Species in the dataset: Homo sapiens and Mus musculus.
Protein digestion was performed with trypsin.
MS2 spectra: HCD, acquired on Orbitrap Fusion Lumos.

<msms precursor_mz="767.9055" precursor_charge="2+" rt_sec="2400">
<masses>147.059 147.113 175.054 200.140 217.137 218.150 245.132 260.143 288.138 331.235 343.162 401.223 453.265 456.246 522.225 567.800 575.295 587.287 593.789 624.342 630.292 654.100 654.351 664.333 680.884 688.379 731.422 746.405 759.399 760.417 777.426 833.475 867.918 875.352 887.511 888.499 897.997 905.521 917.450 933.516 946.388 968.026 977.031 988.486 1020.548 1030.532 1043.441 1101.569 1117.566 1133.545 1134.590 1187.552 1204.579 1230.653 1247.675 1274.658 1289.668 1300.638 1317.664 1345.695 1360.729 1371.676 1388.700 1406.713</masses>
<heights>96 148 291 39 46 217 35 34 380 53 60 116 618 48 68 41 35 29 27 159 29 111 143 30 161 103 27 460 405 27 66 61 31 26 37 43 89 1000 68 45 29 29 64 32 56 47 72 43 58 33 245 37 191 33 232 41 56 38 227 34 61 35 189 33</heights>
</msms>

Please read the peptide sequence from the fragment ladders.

A precursor at m/z 767.9055 with charge 2+ means a neutral mass of 1533.796 Da.

y series, reading in from the C-terminus, initial value water plus a proton (19.018):
y1 147.113: +128.095 = K
y2 218.150: +71.037 = A
y3 331.235: +113.085 = L/I
y? 905.521: +574.286 = a gap that this step does not resolve
y? 1020.548: +115.027 = D
y? 1134.590: +114.042 = N
y? 1247.675: +113.085 = L/I
Mass difference, last y ion to MH+: 287.13 = a gap, perhaps M + R, or T + W

From a start of one proton (1.007), the b ions read from the N-terminal end:
b? 175.054: +174.047 = tentatively S + S
b? 288.138: +113.084 = L/I
b? 401.223: +113.085 = L/I
b? 630.292: +229.069 = a gap, perhaps D + N
b? 1133.545: +503.253 = a gap that this step does not resolve
b? 1204.579: +71.034 = A
b? 1317.664: +113.085 = L/I
b? 1388.700: +71.036 = A
(MH+ - H2O) less the final b ion: 128.09 = K

Reading, N- to C-terminus: <gap 174.047>LLND<gap 503.253>ALAK (unresolved stretches are given as masses). I and L are not distinguished.

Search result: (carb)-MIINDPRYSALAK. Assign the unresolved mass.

Gap 174.047 -> (carb)-M (174.046)
Gap 503.253 -> PRYS (503.249)
Peptide mass: 1533.797 Da (calculated).

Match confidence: very likely, 90%
Peak assignments:
905.521,y8
453.265,y8^2+
759.399,precursor-NH3^2+
288.138,b2
175.054,b1
1134.590,y10
1247.675,y11
1317.664,b11
218.150,y2
1204.579,b10
1388.700,b12
680.884,y12^2+
624.342,y11^2+
147.113,y1
401.223,b3
688.379,int(PRYSAL)
147.059,a1
343.162,int(IND)
1117.566,y10-NH3
1289.668,a11
1020.548,y9
331.235,y3
456.246,int(IIND)
888.499,y8-NH3
567.800,y10^2+
200.140,y2-H2O
1300.638,b11-NH3
1187.552,b10-NH3
887.511,y8-H2O
1371.676,b12-NH3
575.295,int(PRYSA)
260.143,a2
1230.653,y11-NH3
1133.545,b9
630.292,b5
593.789,b10-H2O^2+